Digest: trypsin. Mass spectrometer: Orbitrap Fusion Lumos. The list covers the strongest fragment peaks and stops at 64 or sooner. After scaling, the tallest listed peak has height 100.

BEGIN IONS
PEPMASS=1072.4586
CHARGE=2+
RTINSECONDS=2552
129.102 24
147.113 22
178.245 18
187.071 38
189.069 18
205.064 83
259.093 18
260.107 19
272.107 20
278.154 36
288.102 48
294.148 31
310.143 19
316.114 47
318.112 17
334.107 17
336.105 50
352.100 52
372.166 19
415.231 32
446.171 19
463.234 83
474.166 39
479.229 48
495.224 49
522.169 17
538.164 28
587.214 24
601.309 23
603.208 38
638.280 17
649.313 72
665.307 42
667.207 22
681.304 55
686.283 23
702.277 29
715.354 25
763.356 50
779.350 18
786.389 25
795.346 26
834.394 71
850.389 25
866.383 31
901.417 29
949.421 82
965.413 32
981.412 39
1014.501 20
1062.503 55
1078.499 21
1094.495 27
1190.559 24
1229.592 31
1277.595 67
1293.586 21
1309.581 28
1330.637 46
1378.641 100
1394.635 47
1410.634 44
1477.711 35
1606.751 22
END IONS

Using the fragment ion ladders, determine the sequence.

The precursor is at m/z 1072.4586, its charge is 2+, and its neutral mass is 2142.903 Da.

Take water plus a proton (19.018) as the start and read the y series from the C-terminus:
y1 147.113: +128.095 = K
y2 278.154: +131.041 = M
y4 463.234: +185.080 = a gap (could be A + N, or G + Q, in either order)
y5 649.313: +186.079 = W
y6 763.356: +114.043 = N
y7 834.394: +71.038 = A
y8 949.421: +115.027 = D
y9 1062.503: +113.082 = L/I
y10 1190.559: +128.056 = Q
y11 1277.595: +87.036 = S
y12 1378.641: +101.046 = T
y13 1477.711: +99.070 = V
y14 1606.751: +129.040 = E
From the last y ion up to MH+: 537.16 = a gap that this step does not resolve

b series, N-terminal end first, starting from the mass of a proton (1.007):
b2 205.064: +204.057 = a gap (could be G + M(+15.99), in either order)
b3 352.100: +147.036 = M(+15.99)
b 538.164: +186.064 = a gap (could be W, or A + D, or E + G, in either order)
b 667.207: +129.043 = E

The steps fix [204.057 Da]M[Oxidation][186.064 Da]EVTSQLDANW[185.080 Da]MK, where a mass stands for residues that they leave open. Each L may be isoleucine.

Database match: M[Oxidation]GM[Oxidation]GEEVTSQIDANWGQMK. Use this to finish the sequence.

The gap of 204.057 is M[Oxidation]G, calculated 204.057.
The gap of 186.064 is GE, calculated 186.064.
The gap of 185.080 is GQ, calculated 185.080.
Calculated mass 2142.902 Da; observed 2142.903 Da.

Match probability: 99%
Assigned peaks: [(1378.641, "y12"), (463.234, "y4"), (205.064, "b2"), (949.421, "y8"), (649.313, "y5"), (834.394, "y7"), (1277.595, "y11"), (1062.503, "y9"), (352.100, "b3"), (763.356, "y6"), (288.102, "b3-CH4SO"), (316.114, "int GEE"), (474.166, "b5-CH4SO"), (603.208, "b6-CH4SO"), (187.071, "int GE"), (278.154, "y2"), (1477.711, "y13"), (702.277, "b7-CH4SO"), (538.164, "b5"), (1190.559, "y10"), (129.102, "y1-H2O"), (1606.751, "y14"), (667.207, "b6"), (147.113, "y1"), (372.166, "int ANW"), (260.107, "int QM"), (259.093, "int EE"), (334.107, "int M[Oxidation]GE")]